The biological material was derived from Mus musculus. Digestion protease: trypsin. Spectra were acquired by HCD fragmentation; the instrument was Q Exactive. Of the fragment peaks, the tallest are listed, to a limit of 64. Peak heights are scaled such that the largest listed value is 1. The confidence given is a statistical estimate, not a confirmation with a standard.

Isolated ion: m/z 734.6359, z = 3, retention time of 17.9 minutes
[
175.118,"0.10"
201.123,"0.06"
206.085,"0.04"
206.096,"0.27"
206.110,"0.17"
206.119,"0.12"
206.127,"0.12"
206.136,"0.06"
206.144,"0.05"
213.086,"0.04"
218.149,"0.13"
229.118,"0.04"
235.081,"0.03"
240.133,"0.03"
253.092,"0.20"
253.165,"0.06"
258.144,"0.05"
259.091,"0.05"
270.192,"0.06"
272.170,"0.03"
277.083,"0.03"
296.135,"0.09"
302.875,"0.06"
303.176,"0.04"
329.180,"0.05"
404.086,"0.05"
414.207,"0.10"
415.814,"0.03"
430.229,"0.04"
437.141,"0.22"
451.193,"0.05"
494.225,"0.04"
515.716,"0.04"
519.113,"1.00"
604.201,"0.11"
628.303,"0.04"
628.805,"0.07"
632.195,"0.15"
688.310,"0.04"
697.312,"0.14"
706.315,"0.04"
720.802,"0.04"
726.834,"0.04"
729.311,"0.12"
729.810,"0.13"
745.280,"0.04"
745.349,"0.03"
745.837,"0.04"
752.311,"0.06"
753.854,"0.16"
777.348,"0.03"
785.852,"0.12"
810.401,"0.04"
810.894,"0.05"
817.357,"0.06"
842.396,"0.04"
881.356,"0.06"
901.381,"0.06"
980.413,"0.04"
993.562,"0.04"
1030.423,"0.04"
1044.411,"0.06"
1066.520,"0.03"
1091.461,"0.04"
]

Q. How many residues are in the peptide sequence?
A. A total of 17 residues.

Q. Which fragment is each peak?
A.
218.15 y2
494.23 y4
752.31 y6
881.36 y7
1044.41 y8
729.31 y11^2
785.85 y12^2
842.40 y13^2
253.09 b2
404.09 b3
519.11 b4
632.20 b5
745.28 b6
901.38 b7
451.19 b7^2
1030.42 b8
515.72 b8^2
201.12 y2-17
329.18 y3-18
430.23 y4-64
688.31 y6-64
817.36 y7-64
980.41 y8-64
697.31 y11-64^2
720.80 y11-17^2
753.85 y12-64^2
777.35 y12-17^2
810.40 y13-64^2
235.08 b2-18
604.20 a5
229.12 int DL
259.09 int EE
270.19 int LR
277.08 int EM(+15.99)
414.21 int REQ
729.81 y11^2 13C

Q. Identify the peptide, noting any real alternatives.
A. HDC(+47.98)DLLREQYEEEM(+15.99)EAK, highly likely

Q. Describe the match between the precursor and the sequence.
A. Against the calculated m/z of 734.6369, the error is -1.4 ppm.